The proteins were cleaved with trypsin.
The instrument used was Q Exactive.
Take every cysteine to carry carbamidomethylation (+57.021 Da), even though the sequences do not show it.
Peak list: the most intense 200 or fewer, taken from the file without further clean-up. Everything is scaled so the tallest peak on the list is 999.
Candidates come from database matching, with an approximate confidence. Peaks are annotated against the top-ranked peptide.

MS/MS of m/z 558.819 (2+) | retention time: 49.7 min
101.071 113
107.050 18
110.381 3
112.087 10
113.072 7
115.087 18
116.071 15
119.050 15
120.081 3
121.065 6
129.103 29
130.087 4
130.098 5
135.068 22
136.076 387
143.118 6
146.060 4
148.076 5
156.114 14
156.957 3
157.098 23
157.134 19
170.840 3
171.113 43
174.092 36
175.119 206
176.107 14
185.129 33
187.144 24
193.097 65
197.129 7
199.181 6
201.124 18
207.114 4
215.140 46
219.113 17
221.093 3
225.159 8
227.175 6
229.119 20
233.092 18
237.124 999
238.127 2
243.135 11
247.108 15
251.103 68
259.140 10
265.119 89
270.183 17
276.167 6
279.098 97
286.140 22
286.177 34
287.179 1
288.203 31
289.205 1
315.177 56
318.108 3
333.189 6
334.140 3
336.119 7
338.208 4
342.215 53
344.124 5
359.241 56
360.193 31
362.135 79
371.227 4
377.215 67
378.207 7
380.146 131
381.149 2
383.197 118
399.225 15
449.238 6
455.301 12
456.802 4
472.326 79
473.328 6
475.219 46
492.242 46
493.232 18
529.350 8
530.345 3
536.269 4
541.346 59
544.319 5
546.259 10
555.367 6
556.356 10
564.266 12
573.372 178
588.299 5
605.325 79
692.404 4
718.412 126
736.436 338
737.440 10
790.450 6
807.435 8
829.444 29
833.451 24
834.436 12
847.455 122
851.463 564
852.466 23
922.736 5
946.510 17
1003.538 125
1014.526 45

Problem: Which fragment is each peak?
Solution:
  175.119 y1 +R
  276.167 y2 +T
  377.215 y3 +T
  492.242 y4 +D
  605.325 y5 +L
  718.412 y6 +I
  847.455 y7 +E
  1003.538 y9 +GV
  171.113 b2 +IG
  270.183 b3 +V
  399.225 b4 +E
  259.140 y2-NH3
  360.193 y3-NH3
  475.219 y4-NH3
  588.299 y5-NH3
  829.444 y7-H2O
  143.118 a2
  371.227 a4
  112.087 Imm-R-NH3

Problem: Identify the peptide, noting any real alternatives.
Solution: IGVEILDTTR - 99%
Apparently also in the isolation window: TYDYTLALR (2+), giving b2 265.119, y2 288.203, y3 359.241, b3 380.146, y4 472.326, y5 573.372, y6 736.436, y7 851.463, y8 1014.526